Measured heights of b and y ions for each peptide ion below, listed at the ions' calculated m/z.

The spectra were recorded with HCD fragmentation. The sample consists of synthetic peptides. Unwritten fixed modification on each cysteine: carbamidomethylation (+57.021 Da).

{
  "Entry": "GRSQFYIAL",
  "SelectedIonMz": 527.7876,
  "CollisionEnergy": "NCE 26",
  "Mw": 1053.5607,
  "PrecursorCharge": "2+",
  "mz_array": [132.102,203.139,214.130,288.648,316.223,370.180,426.722,429.220,462.240,479.286,576.289,739.352,852.436,923.473],
  "intensity_array": [0.27,0.57,0.01,0.01,0.03,0.21,0.18,0.02,0.07,0.01,0.14,0.59,1.00,0.40],
  "assignment": ["y_1","y_2","b_2","b_5++","y_3","b_6++","b_7++","b_4","b_8++","y_4","b_5","b_6","b_7","b_8"]
}

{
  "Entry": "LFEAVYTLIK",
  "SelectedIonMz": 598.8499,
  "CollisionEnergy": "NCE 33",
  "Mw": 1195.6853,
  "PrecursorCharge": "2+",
  "mz_array": [147.113,260.197,261.160,368.734,373.281,390.202,461.239,474.329,542.308,560.308,637.392,736.460,807.497,824.419,936.540,1083.609],
  "intensity_array": [0.31,0.19,0.99,0.02,0.14,0.25,0.04,0.20,0.07,0.04,0.42,0.25,0.57,0.03,1.00,0.19],
  "assignment": ["y_1","y_2","b_2","y_6++","y_3","b_3","b_4","y_4","y_9++","b_5","y_5","y_6","y_7","b_7","y_8","y_9"]
}

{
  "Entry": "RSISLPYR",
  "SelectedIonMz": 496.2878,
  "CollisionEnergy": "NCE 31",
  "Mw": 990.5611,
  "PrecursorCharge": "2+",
  "mz_array": [175.119,244.140,327.700,338.182,357.224,435.235,444.257,548.319,557.341,635.351,654.393,748.435,817.457,835.467],
  "intensity_array": [0.98,0.05,0.10,0.01,0.04,0.18,0.12,0.07,1.00,0.22,0.03,0.21,0.53,0.66],
  "assignment": ["y_1","b_2","b_6++","y_2","b_3","y_3","b_4","y_4","b_5","y_5","b_6","y_6","b_7","y_7"]
}

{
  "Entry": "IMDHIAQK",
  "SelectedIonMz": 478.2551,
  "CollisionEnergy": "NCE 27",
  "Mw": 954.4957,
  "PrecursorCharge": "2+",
  "mz_array": [147.113,245.132,275.171,298.679,346.208,356.193,360.159,405.202,421.713,459.293,497.218,596.352,610.302,681.339,711.378,809.397,842.419],
  "intensity_array": [0.25,0.19,0.06,0.08,0.20,0.25,0.08,0.01,0.61,0.16,0.17,0.26,0.14,0.16,1.00,0.16,0.63],
  "assignment": ["y_1","b_2","y_2","y_5++","y_3","y_6++","b_3","b_7++","y_7++","y_4","b_4","y_5","b_5","b_6","y_6","b_7","y_7"]
}

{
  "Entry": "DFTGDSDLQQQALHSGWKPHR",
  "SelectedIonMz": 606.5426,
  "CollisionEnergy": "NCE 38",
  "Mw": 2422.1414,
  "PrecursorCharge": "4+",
  "mz_array": [175.119,205.119,263.103,312.178,364.150,409.231,421.172,434.233,502.762,537.326,559.304,594.823,658.852,672.313,722.881,723.405,780.426,786.911,843.453,867.458,900.966,944.482,1004.517,1030.506,1117.601,1188.638,1316.697,1444.756],
  "intensity_array": [0.57,0.04,0.39,0.07,0.08,1.00,0.04,0.12,0.28,0.23,0.14,0.15,0.09,0.03,0.11,0.20,0.33,0.08,0.11,0.76,0.04,0.12,0.48,0.05,0.16,0.18,0.05,0.03],
  "assignment": ["y_1","y_3++","b_2","y_2","b_3","y_3","b_4","y_7++","y_8++","y_4","y_9++","y_10++","y_11++","b_18+++","y_12++","y_5","y_6","y_13++","y_14++","y_7","y_15++","y_16++","y_8","y_18++","y_9","y_10","y_11","y_12"]
}

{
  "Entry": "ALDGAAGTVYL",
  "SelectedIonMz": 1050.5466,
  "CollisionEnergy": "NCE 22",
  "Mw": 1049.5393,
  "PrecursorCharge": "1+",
  "mz_array": [295.165,428.214,499.251,552.303,556.273,623.340,657.320,751.398,756.389,919.452],
  "intensity_array": [0.07,0.08,0.19,0.08,0.13,0.20,0.47,0.05,1.00,0.56],
  "assignment": ["y_2","b_5","b_6","y_5","b_7","y_6","b_8","y_8","b_9","b_10"]
}

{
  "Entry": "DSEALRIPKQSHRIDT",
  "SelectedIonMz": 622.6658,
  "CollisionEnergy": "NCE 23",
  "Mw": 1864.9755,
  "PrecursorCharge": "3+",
  "mz_array": [120.066,203.066,332.109,403.146,428.717,504.278,505.785,541.291,569.814,597.833,641.337,672.331,675.884,681.860,728.369,732.426,767.944,785.415,832.466,856.427,1010.563],
  "intensity_array": [0.15,0.43,0.24,0.30,0.70,0.14,0.15,0.58,0.78,0.21,0.25,0.15,0.39,0.18,0.74,0.81,1.00,0.49,0.54,0.45,0.28],
  "assignment": ["y_1","b_2","b_3","b_4","y_7++","y_4","b_9++","y_9++","b_10++","y_10++","y_5","b_6","y_11++","b_12++","y_6","y_12++","y_13++","b_7","y_14++","y_7","b_9"]
}

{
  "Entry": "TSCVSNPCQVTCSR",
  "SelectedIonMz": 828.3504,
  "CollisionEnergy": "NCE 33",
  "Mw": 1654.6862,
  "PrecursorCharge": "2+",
  "mz_array": [175.119,189.087,262.151,349.118,422.182,448.186,504.223,523.229,535.218,561.245,622.298,649.261,734.310,750.356,910.387,1007.440,1121.483,1208.515,1307.583,1467.614],
  "intensity_array": [0.04,0.03,0.05,0.13,0.09,0.06,0.10,0.22,0.02,0.01,0.10,0.01,0.01,0.06,0.07,1.00,0.21,0.44,0.10,0.02],
  "assignment": ["y_1","b_2","y_2","b_3","y_3","b_4","y_8++","y_4","b_5","y_9++","y_5","b_6","y_12++","y_6","y_7","y_8","y_9","y_10","y_11","y_12"]
}

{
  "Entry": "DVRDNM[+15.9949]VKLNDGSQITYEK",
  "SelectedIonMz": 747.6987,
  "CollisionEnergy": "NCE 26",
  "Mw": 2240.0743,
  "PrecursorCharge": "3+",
  "mz_array": [147.113,276.155,371.204,374.158,423.692,439.219,486.231,487.740,540.266,544.282,577.770,600.274,601.303,634.312,653.350,658.817,687.328,698.359,730.844,781.409,794.873,846.377,851.415,868.441,878.433,901.939,925.463,935.946,974.472,983.470,1040.490,1047.992,1154.532,1267.616,1395.711],
  "intensity_array": [0.54,0.40,0.12,0.37,0.05,0.45,0.20,0.09,0.53,0.84,0.03,0.16,0.48,0.08,0.22,0.94,0.12,0.32,0.11,0.14,0.35,1.00,0.22,0.10,0.16,0.21,0.81,0.05,0.28,0.13,0.41,0.21,0.76,0.49,0.04],
  "assignment": ["y_1","y_2","b_3","b_6++","b_7++","y_3","b_4","b_8++","y_4","b_9++","y_10++","b_5","b_10++","y_11++","y_5","b_11++","b_12++","y_12++","b_13++","y_6","b_14++","b_7","b_15++","y_7","y_15++","b_16++","y_8","y_16++","b_8","b_17++","y_9","b_18++","y_10","y_11","y_12"]
}

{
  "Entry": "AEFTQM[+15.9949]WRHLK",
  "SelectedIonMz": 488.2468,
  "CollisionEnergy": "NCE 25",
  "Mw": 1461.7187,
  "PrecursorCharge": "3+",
  "mz_array": [147.113,201.087,260.197,348.155,370.222,397.256,443.739,449.203,507.769,553.357,558.293,602.272,631.827,658.814,696.348,739.436,886.472,1014.530],
  "intensity_array": [0.01,0.21,0.01,0.01,0.01,0.01,0.01,0.01,0.05,0.01,0.18,0.01,1.00,0.01,0.12,0.01,0.01,0.01],
  "assignment": ["y_1","b_2","y_2","b_3","y_5++","y_3","y_6++","b_4","y_7++","y_4","y_8++","b_9++","y_9++","b_10++","y_10++","y_5","y_6","y_7"]
}

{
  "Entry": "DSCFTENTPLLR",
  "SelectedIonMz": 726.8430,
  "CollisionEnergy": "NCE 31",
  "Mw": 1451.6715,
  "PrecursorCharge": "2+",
  "mz_array": [175.119,203.066,288.203,363.097,498.340,599.388,669.330,713.430,842.473,943.521,1090.589,1250.620],
  "intensity_array": [0.32,0.05,0.09,0.21,0.39,0.15,0.04,0.35,0.39,1.00,0.47,0.05],
  "assignment": ["y_1","b_2","y_2","b_3","y_4","y_5","y_11++","y_6","y_7","y_8","y_9","y_10"]
}